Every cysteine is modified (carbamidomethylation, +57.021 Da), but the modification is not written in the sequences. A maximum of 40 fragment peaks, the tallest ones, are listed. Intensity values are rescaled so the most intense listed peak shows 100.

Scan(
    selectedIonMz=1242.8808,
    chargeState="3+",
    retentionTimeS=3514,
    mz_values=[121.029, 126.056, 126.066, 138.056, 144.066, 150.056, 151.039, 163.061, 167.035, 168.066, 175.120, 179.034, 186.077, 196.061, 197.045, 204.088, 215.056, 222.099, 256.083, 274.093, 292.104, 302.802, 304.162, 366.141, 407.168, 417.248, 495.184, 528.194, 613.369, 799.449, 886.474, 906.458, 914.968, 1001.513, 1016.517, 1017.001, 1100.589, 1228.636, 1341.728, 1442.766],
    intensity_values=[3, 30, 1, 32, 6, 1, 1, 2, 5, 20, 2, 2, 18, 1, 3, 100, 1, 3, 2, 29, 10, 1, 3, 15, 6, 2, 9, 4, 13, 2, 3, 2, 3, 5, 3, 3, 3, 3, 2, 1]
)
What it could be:
* SGGNATLQVDSWPVIER with an N-glycan of about 1898 Da, composition not settled (confidence 0.90)
Neutral mass: 3725.621 Da
Peaks accounted for: y_1 at 175.120 | y_2 at 304.162 | y_3 at 417.248 | y_5 at 613.369 | y_6 at 799.449 | y_7 at 886.474 | y_8 at 1001.513 | y_10 at 1228.636 | y_11 at 1341.728 | y_12 at 1442.766 | oxonium HexNAc fragment at 138.056 | oxonium HexNAc fragment at 144.066 | oxonium HexNAc-2H2O at 168.066 | oxonium HexNAc-H2O at 186.077 | oxonium HexNAc at 204.088 | oxonium NeuAc-H2O at 274.093 | oxonium NeuAc at 292.104 | oxonium HexHexNAc at 366.141 | oxonium Hex2HexNAc at 528.194 | Y0 2+ at 914.968 | Y1 2+ at 1016.517

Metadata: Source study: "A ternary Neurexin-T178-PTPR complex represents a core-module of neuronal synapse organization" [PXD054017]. Species listed for the study: Mus musculus and Rattus norvegicus. Digestion was done with trypsin. Fragment ions were generated by HCD.